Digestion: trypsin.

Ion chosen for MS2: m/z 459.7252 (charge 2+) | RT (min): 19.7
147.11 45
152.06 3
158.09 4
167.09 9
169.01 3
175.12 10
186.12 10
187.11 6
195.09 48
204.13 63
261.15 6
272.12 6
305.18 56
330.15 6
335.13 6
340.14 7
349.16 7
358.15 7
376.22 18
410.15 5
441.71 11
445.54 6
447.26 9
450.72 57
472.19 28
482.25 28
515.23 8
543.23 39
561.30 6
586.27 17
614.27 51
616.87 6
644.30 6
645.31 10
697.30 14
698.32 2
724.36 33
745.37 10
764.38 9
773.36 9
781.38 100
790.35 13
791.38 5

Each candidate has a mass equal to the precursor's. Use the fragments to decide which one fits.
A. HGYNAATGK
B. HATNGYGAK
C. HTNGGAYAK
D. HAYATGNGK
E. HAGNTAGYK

HGYNAATGK, listed as A.

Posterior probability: 99%
Identified fragments: 781.38 -> y8, 204.13 -> y2, 450.72 -> p-H2O++, 305.18 -> y3, 614.27 -> b6, 195.09 -> b2, 147.11 -> y1, 543.23 -> b5, 724.36 -> y7, 472.19 -> b4, 376.22 -> y4, 586.27 -> a6, 697.30 -> b7-H2O, 186.12 -> y2-H2O, 167.09 -> a2, 447.26 -> y5, 340.14 -> b3-H2O, 349.16 -> b7-H2O++, 358.15 -> b3, 272.12 -> b5++, 561.30 -> y6, 335.13 -> int GYN, 187.11 -> y2-NH3